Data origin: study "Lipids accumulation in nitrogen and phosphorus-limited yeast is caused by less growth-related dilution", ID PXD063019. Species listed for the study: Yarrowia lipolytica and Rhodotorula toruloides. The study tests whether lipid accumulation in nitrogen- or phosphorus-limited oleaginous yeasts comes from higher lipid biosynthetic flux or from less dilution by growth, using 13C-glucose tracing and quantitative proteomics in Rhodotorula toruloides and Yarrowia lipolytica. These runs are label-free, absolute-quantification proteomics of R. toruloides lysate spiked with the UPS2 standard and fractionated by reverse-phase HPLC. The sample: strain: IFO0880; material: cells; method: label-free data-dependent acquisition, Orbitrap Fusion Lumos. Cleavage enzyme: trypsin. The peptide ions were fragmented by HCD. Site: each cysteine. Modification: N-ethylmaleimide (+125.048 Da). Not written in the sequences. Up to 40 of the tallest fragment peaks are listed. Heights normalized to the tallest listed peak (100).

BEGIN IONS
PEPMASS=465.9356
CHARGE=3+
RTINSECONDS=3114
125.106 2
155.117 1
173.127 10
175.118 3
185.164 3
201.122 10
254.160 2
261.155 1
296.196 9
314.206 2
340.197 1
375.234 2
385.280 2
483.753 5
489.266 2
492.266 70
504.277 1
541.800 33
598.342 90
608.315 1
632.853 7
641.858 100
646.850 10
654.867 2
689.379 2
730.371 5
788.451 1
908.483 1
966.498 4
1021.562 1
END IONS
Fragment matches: 173.127 a2, 175.118 y1, 201.122 b2, 254.160 internal-PR, 296.196 b3-18, 314.206 b3, 375.234 y3, 483.753 y8-17^2, 492.266 y8^2, 504.277 y4, 541.800 y9^2, 598.342 y10^2, 632.853 y11-18^2, 641.858 y11^2, 730.371 y6, 966.498 y8-17, 1021.562 b9
Assignment: LSLVPRPEEISR
Estimated confidence: 0.99
PTMs: none
Elemental formula: C61H106N18O19
Precursor error: -2.3 ppm
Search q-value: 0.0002
Order not fixed by the main ion series: P5-R6, P7-E8, I10-S11